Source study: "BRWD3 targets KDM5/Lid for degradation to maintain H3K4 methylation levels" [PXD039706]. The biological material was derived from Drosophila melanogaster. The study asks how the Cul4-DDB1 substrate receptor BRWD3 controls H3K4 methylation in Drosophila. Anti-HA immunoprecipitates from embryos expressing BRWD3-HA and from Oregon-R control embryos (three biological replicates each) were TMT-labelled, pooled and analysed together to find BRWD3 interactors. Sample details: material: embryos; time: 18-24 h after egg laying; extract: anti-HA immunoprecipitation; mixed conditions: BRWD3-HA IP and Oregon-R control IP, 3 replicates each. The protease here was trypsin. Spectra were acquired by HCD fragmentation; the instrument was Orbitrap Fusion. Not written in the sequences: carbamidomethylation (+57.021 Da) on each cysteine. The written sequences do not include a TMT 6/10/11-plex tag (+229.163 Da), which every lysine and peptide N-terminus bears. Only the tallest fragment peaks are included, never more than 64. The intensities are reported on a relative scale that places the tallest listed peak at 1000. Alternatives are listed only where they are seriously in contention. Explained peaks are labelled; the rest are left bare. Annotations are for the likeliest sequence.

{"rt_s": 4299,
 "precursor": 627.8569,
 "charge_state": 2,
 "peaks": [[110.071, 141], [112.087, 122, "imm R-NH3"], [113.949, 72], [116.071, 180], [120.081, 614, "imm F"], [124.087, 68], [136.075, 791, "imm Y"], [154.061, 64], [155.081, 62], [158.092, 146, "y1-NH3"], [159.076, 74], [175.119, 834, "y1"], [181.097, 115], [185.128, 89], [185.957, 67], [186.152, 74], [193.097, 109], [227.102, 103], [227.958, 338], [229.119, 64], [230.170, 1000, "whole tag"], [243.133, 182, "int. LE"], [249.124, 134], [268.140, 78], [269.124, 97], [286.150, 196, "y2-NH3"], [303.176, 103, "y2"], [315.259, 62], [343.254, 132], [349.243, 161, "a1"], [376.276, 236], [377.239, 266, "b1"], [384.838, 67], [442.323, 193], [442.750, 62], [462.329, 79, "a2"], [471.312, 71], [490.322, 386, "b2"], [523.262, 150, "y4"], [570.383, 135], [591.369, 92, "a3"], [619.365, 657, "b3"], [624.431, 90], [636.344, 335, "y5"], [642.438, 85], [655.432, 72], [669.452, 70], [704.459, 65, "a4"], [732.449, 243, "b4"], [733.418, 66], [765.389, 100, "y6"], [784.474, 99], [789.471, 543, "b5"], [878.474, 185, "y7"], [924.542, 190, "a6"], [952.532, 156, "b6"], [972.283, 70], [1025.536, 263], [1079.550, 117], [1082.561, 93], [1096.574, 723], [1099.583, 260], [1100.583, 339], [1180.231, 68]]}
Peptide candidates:
#1 FLEIGYQR - near certain
Calculated monoisotopic mass: 1253.6971 Da | Precursor error: +1.7 ppm | Intensity explained: 59% | Order not shown by the fragments: none